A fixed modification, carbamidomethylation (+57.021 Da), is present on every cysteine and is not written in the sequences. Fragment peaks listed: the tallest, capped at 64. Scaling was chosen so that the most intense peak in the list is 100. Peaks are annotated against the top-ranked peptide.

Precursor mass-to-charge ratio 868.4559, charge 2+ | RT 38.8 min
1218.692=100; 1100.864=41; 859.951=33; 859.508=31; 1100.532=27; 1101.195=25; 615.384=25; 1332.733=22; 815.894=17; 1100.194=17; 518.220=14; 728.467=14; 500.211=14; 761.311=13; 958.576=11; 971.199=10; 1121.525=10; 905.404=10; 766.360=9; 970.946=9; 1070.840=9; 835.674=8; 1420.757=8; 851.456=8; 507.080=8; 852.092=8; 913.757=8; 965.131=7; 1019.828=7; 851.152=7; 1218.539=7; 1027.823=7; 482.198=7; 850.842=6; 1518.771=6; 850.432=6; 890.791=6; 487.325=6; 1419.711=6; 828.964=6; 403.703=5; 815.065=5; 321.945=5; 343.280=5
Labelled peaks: 487.33 (y_5); 500.21 (b_5-H2O); 518.22 (b_5); 615.38 (y_7); 728.47 (y_8); 761.31 (b_7-NH3); 859.51 (y_9); 859.95 (prec-NH3 2+); 958.58 (y_10); 1121.53 (b_10); 1218.69 (y_12); 1332.73 (y_13); 1518.77 (b_15)
Sequences that fit:
1) TNTSNPYVMLGAGLVAK | almost certain
Modified residues: none | Monoisotopic mass: 1734.8975 Da | Precursor mass error: -0.1 ppm | Bonds covered: 8 of 16 | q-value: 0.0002 | Source protein: Aconitate hydratase A (acnA, P63433) | Residues: 444-460 | Measured neutral mass: 1734.897 Da | Peptide ends: one end was not made by the enzyme | Stretches of unproven order: T1-S4, P6-Y7, G11-A12, G13-V15, A16-K17

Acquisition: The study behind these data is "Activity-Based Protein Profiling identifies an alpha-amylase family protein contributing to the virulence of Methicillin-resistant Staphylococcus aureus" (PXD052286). The biological source of the sample is Staphylococcus aureus. Conditions of this sample: strain: USA300 JE2; material: cells; medium: tryptic soy agar with 100 mM MgCl2; time: 24 h growth; extract: streptavidin enrichment of probe-labelled proteins. The digesting enzyme was trypsin. Instrument = LTQ Orbitrap; fragmentation = CID.